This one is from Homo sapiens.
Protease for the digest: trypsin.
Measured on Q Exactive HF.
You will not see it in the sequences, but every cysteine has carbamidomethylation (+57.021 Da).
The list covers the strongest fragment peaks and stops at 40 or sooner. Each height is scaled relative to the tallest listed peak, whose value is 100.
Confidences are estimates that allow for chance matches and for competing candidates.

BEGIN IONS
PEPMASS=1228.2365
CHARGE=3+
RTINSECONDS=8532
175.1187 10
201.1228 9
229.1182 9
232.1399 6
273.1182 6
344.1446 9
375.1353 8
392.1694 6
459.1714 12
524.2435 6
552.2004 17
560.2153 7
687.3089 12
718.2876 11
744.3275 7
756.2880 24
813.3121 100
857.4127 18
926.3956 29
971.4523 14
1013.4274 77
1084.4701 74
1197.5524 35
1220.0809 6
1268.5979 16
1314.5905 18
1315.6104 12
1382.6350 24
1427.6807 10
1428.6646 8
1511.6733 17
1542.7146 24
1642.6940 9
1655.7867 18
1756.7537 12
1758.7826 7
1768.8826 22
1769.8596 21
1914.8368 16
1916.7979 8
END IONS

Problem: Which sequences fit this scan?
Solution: GVTEHYGINIDDIDLISANMENALASIGGFCCGR, probability 0.99

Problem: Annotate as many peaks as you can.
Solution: 175.1187 (y1), 201.1228 (int VT), 229.1182 (int ID), 232.1399 (y2), 273.1182 (int SAN), 344.1446 (int IDD), 375.1353 (int NME), 392.1694 (y3), 459.1714 (int DDID), 524.2435 (b5), 552.2004 (y4), 687.3089 (b6), 744.3275 (b7), 756.2880 (y6), 813.3121 (y7), 857.4127 (b8), 926.3956 (y8), 971.4523 (b9), 1013.4274 (y9), 1084.4701 (y10), 1197.5524 (y11), 1268.5979 (y12), 1314.5905 (b12), 1382.6350 (y13), 1427.6807 (b13), 1511.6733 (y14), 1542.7146 (b14), 1642.6940 (y15), 1655.7867 (b15), 1756.7537 (y16), 1768.8826 (b16), 1914.8368 (y18)

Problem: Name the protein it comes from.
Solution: Serine palmitoyltransferase 1 (SPTLC1, O15269), residues 288 to 321.

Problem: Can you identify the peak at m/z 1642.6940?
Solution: m/z 1642.6940, ion y15, the last 15 residues (MENALASIGGFCCGR), charge 1+.

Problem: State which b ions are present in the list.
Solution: b5, b6, b7, b8, b9, b12, b13, b14, b15 and b16.